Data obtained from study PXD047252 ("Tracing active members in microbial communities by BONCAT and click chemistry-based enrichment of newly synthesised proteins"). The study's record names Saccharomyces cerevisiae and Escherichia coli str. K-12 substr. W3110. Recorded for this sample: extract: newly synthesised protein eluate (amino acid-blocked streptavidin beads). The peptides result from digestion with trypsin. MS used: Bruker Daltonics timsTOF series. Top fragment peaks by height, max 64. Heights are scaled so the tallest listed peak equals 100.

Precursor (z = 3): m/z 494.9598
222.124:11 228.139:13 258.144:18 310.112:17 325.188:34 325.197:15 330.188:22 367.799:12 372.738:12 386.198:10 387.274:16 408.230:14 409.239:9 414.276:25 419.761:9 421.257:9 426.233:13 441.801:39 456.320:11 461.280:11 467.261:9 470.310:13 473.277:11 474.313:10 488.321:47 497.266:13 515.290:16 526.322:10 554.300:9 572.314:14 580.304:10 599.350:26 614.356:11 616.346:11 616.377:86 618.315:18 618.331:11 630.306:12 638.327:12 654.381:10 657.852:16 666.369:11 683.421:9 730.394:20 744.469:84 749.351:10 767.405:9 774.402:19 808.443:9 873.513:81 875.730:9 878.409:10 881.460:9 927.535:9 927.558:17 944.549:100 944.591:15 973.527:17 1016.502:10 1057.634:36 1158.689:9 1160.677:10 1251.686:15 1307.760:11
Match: PAGVTLAEKQTLVR
ID confidence: 99%
Calculated monoisotopic mass: 1481.8566 Da
Precursor error: +0.7 ppm
Explained intensity: 49%
Bond coverage: 8 of 13
Protein: Periplasmic oligopeptide-binding protein OppA (oppA, P23843)
Position in protein: 30-43
Taxon: Escherichia coli
Termini: one end was not made by the enzyme
Peak identities: 258.144 EK internal, 325.188 b4, 372.738 y6^2+, 387.274 y3, 408.230 b5-H2O, 426.233 b5, 470.310 y4-H2O, 488.321 y4, 599.350 y5-NH3, 616.377 y5, 744.469 y6, 873.513 y7, 927.535 y8-NH3, 944.549 y8, 1057.634 y9, 1158.689 y10